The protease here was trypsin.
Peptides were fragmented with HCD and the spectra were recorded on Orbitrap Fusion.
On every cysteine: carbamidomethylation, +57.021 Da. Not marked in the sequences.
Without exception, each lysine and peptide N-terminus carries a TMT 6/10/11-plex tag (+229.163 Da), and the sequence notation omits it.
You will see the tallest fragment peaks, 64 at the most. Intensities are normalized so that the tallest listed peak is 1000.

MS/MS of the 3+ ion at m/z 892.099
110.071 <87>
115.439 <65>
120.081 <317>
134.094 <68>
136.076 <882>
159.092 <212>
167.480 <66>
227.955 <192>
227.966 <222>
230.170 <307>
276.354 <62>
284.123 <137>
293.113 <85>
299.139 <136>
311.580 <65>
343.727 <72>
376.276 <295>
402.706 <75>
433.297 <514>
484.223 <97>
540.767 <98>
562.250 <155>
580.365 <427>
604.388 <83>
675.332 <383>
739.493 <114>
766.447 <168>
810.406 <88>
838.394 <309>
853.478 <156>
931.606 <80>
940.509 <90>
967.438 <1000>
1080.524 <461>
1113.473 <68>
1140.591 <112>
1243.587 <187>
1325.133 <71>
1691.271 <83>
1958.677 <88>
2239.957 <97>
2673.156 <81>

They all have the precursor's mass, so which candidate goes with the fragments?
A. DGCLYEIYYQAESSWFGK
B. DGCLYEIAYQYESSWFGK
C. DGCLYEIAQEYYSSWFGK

Option A, DGCLYEIYYQAESSWFGK. Ion matches (b and y): 13 for A, 11 for B and 11 for C.

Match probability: 0.99
Interpreted peaks: b6 (967.44); imm(Y) (136.08); y2 (433.30); b7 (1080.52); y3 (580.37); b4 (675.33); imm(F) (120.08); b5 (838.39); cleaved tag (230.17); y1 (376.28); imm(W) (159.09); b8 (1243.59); y4 (766.45); y5 (853.48); b3 (562.25); y8 (1140.59); y6 (940.51); a5 (810.41); YE internal (293.11)